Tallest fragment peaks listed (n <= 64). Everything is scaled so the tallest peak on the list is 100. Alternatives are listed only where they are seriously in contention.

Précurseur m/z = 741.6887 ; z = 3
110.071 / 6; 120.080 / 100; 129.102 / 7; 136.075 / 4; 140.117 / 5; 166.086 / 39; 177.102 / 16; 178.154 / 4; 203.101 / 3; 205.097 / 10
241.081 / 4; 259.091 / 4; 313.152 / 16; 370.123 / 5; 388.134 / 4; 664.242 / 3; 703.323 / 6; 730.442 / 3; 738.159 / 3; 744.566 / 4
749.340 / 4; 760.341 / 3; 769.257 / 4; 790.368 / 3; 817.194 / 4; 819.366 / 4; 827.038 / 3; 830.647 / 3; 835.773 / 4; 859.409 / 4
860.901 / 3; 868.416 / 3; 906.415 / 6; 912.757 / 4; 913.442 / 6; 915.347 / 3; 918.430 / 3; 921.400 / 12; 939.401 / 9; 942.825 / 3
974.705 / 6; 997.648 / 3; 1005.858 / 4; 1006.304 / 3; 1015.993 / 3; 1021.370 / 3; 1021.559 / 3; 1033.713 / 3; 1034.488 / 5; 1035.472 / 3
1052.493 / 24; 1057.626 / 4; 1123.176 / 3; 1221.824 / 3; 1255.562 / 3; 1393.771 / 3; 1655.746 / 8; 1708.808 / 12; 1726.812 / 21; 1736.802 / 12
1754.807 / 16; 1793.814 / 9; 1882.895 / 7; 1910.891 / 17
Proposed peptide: EEEFEKFISDKDASVVGFF
How sure: 98%
Not ruled out: none
Mods: none; Formula: C103H147N21O34; Monoisotopic mass: 2222.0419 Da; Precursor error: +1.1 ppm; Intensity explained: 68%; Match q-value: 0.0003; Protein: Protein disulfide-isomerase A3 (PDIA3, P38657); Position in protein: 142-160; Protein's organism: Bos taurus
Peak assignments: 120.080 Imm-F, 166.086 y(1), 177.102 int. GF-CO, 205.097 int. GF, 241.081 b(2)-H2O, 259.091 b(2), 313.152 y(2), 370.123 b(3)-H2O, 388.134 b(3), 664.242 b(5), 749.340 b(12)(2+), 819.366 b(14)-H2O(2+), 918.430 b(16)-H2O(2+), 921.400 b(7)-H2O, 939.401 b(7), 1034.488 b(8)-H2O, 1035.472 b(8)-NH3, 1052.493 b(8), 1655.746 b(14), 1726.812 a(15), 1736.802 b(15)-H2O, 1754.807 b(15), 1882.895 a(17), 1910.891 b(17)

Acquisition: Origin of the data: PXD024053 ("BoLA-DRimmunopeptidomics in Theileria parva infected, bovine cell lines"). The sample was sourced from Bos taurus. No protease was used to prepare these peptides.